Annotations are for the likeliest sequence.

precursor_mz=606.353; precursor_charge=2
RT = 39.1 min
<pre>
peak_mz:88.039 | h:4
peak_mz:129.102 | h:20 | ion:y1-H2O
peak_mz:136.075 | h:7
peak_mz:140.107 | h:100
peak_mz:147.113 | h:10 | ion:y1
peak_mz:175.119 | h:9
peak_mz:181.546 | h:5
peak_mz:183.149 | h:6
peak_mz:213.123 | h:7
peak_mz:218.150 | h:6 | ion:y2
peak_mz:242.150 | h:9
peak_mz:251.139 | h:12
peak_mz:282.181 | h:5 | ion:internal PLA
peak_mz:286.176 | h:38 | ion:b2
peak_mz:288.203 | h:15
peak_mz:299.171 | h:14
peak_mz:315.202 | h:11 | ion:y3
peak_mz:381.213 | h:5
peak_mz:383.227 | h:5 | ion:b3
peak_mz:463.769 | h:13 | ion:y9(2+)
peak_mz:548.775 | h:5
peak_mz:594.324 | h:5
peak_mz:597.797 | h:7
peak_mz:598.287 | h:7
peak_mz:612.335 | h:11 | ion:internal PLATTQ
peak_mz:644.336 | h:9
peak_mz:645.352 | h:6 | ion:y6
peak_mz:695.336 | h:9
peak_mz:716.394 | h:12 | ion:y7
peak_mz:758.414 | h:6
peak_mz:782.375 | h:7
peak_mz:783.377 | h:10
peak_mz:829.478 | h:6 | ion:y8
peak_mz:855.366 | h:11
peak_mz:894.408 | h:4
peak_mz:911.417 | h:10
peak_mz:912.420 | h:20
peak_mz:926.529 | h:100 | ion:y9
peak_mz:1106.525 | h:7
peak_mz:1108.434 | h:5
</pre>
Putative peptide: TK(prop)PLATTQPAK, highly likely, 90%
Modified residues: propionylation on K2
Matched intensity: 44%
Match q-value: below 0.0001
From protein: Microtubule-associated protein 4 (MAP4, P27816)
Location: 701-711
Neutral mass: 1210.691 Da

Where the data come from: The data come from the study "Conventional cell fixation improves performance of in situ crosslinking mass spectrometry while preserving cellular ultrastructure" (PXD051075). Organisms in this study: Escherichia coli and Homo sapiens. Sample conditions: strain: A549; material: cells; treatment: 4% formaldehyde fixation; dose: 1 mM labeling reagent; time: 30 min labeling; medium: Ham's F-12K with 10% FBS. Protease for the digest: trypsin. Acquisition details: instrument Orbitrap Eclipse, fragmentation HCD.